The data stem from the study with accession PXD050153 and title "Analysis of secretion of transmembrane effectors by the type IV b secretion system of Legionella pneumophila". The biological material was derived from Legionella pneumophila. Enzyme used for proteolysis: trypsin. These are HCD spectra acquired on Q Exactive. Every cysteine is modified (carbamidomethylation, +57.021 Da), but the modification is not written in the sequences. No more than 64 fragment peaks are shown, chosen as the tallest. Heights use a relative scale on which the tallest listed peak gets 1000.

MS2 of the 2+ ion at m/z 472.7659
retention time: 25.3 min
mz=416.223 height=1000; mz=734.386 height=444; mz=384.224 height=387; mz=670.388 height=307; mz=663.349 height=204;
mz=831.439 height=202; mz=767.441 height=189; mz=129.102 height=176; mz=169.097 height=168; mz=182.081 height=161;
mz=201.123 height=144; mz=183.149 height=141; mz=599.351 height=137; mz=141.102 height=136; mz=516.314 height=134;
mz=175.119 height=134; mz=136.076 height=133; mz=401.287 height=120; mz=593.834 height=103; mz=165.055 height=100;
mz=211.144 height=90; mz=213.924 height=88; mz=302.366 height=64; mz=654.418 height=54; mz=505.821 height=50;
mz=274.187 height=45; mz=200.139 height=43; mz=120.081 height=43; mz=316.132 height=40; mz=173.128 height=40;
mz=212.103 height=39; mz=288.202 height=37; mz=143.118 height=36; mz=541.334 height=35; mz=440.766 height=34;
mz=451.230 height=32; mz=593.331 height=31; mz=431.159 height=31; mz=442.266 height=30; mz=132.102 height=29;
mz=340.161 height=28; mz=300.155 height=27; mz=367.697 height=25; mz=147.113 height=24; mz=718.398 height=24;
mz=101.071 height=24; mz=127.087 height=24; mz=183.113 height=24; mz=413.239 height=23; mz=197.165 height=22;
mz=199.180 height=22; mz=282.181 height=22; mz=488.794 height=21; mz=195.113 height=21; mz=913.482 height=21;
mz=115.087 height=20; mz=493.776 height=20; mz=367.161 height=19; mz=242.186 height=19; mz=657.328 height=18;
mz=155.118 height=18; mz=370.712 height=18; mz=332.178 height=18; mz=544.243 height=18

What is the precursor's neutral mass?
First m/z − 1.00728, then × 2: 943.517 Da.

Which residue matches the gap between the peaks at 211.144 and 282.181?
Measured gap 71.037 versus residue mass 71.037: a match to alanine (A).

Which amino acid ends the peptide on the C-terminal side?
Arginine, i.e. R.

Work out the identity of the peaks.
175.119 (y1) | 288.202 (y2) | 401.287 (y3) | 516.314 (y4) | 663.349 (y5) | 332.178 (y5^2+) | 734.386 (y6) | 367.697 (y6^2+) | 831.439 (y7) | 416.223 (y7^2+) | 211.144 (b2) | 282.181 (b3) | 544.243 (b5) | 657.328 (b6) | 599.351 (y5-CH4SO) | 670.388 (y6-CH4SO) | 767.441 (y7-CH4SO) | 384.224 (y7-CH4SO^2+) | 593.331 (b6-CH4SO) | 183.149 (a2) | 440.766 (precursor-CH4SO^2+) | 141.102 (internal PA-CO) | 169.097 (internal PA) | 316.132 (internal PAM[Oxidation]) | 431.159 (internal PAM[Oxidation]D)

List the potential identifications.
LPAM[Oxidation]DLLR (99%)

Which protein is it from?
HlyC/CorC family transporter (JBK99_15300, A0AAN5Q2W8), residues 298 to 305 (other genes whose proteins hold it: 5).

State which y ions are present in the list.
y1, y2, y3, y4, y5, y6 and y7.

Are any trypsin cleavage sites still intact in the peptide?
Count: 0.

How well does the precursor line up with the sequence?
The calculated m/z comes out at 472.7653, for an error of +1.2 ppm.